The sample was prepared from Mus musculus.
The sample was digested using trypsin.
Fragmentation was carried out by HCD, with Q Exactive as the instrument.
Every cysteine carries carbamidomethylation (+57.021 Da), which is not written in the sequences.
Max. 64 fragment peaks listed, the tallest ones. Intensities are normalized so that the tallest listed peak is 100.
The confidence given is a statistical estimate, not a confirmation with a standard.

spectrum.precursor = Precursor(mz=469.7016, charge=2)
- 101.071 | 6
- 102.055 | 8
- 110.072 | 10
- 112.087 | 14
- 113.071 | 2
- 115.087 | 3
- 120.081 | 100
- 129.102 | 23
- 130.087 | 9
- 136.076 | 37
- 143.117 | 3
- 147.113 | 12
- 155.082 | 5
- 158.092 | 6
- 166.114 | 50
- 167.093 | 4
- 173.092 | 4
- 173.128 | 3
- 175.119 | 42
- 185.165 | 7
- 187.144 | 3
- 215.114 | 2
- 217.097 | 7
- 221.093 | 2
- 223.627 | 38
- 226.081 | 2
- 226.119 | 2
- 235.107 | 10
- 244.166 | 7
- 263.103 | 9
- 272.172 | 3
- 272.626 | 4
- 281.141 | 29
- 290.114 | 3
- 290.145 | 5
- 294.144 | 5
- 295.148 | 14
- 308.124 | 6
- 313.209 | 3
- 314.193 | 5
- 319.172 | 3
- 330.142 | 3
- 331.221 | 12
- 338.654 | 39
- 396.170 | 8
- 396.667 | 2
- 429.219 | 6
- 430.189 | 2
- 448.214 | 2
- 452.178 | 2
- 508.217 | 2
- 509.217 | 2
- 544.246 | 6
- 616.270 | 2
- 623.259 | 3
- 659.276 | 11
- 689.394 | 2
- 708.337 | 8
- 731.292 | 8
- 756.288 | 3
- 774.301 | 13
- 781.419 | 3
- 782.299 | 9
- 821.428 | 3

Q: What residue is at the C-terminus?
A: Arginine (R)

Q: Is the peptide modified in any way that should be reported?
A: The answer is no.

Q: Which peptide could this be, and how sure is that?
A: FDDDDRR
Estimated probability: 0.95

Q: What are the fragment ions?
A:
ion	m/z
imm(R-NH3)	112.09
imm(F)	120.08
y1-NH3	158.09
y1	175.12
a2	235.11
b2	263.10
y4-NH3(2+)	272.63
y4(2+)	281.14
y2-H2O	313.21
y2-NH3	314.19
y5-NH3(2+)	330.14
y2	331.22
y5(2+)	338.65
y6(2+)	396.17
y3-NH3	429.22
y4-NH3	544.25
y5-NH3	659.28
y6-NH3	774.30

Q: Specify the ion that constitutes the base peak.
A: The identity of the m/z 120.081 peak is imm(F): the immonium ion of phenylalanine.

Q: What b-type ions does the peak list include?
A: b2.